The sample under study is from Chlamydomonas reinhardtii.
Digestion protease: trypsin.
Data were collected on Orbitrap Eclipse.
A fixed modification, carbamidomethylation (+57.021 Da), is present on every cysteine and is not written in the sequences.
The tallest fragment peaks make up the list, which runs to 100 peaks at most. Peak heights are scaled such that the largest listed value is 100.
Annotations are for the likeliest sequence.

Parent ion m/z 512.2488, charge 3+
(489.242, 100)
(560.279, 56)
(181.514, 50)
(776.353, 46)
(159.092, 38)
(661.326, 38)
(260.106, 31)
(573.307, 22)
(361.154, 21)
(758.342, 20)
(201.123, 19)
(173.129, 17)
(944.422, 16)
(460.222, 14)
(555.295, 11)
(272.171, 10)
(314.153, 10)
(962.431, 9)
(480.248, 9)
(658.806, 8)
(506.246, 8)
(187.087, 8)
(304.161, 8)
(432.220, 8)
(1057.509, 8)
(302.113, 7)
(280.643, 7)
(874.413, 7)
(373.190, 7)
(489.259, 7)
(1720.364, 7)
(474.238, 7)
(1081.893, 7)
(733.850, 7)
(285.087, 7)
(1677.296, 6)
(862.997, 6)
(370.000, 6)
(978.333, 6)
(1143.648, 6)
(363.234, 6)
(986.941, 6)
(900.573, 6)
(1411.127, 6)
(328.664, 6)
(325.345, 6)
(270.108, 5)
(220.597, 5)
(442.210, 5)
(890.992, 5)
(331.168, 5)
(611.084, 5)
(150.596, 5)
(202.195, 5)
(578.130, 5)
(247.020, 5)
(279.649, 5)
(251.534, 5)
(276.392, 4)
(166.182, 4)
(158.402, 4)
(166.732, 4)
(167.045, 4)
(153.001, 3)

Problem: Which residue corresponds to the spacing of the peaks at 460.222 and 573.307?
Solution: The step is 113.085; leucine or isoleucine (L/I) has residue mass 113.084 and matches it.

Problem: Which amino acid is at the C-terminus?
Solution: It is arginine (R).

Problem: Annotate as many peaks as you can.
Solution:
  159.09 immonium W
  173.13 a2
  201.12 b2
  260.11 internal MQ
  280.64 y5²⁺
  302.11 internal WD
  304.16 y2
  314.15 b3-H2O
  331.17 y6²⁺
  361.15 internal TMQ
  373.19 internal MQI
  432.22 y3
  442.21 b4-H2O
  460.22 b4
  474.24 internal TMQI
  489.24 y4
  506.25 parent-H2O³⁺
  555.30 b5-H2O
  560.28 y5
  573.31 b5
  658.81 y11-H2O²⁺
  661.33 y6
  758.34 y7-H2O
  776.35 y7
  874.41 b7
  944.42 y8-H2O
  962.43 y8
  1057.51 y9-H2O

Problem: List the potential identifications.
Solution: VTMQIWDTAGQER
Confidence: confident, 99%

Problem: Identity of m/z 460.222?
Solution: The ion b4 gives the peak at m/z 460.222; it corresponds to the first 4 residues (VTMQ), charge 1+.

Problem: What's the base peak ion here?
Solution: At m/z 489.242 the ion is y4, which denotes the last 4 residues (GQER), charge 1+.